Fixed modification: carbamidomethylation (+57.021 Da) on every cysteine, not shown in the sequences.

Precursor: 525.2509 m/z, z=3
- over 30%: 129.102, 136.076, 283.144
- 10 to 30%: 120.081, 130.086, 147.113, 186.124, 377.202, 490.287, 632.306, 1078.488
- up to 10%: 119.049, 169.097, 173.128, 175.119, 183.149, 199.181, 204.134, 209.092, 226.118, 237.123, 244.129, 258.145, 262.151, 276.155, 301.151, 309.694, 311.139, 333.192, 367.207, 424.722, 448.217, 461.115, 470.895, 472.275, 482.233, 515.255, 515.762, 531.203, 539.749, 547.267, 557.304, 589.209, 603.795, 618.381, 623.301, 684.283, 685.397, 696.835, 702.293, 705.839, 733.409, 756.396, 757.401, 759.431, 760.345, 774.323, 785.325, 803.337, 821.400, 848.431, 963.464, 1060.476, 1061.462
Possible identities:
1) YFGKN[Deamidated]DDDKLTEK, high
Mass error: +0.1 ppm | Matched intensity: 82% | Source protein: Recoverin (RCVRN, P35243) | Position in protein: 158-170 | Species: Homo sapiens
Fragment annotation:
imm(Y)	136.076
y1-H2O	129.102
a2	283.144
imm(F)	120.081
y9	1078.488
int. GK	186.124
y1	147.113
y4	490.287
y3	377.202
y11^2	632.306
y1-NH3	130.086
y2-H2O	258.145
y6^2	367.207
y12^2	705.839
y9^2	539.749
y2	276.155
y5	618.381
y8	963.464
y9-H2O	1060.476
y10^2	603.795
b2	311.139
int. GKN[Deamidated]	301.151
y4-H2O	472.275
y6	733.409
y12^3	470.895
y5^2	309.694
y7^2	424.722
y8^2	482.233
int. FGKN[Deamidated]	448.217
int. KN[Deamidated]	244.129
int. FGK	333.192
y11-H2O^2	623.301
y7	848.431
y9-NH3	1061.462
int. N[Deamidated]DDD	461.115
y12-H2O^2	696.835

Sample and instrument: The sample derives from Homo sapiens. The proteins had been digested by trypsin. Fragmentation used: HCD.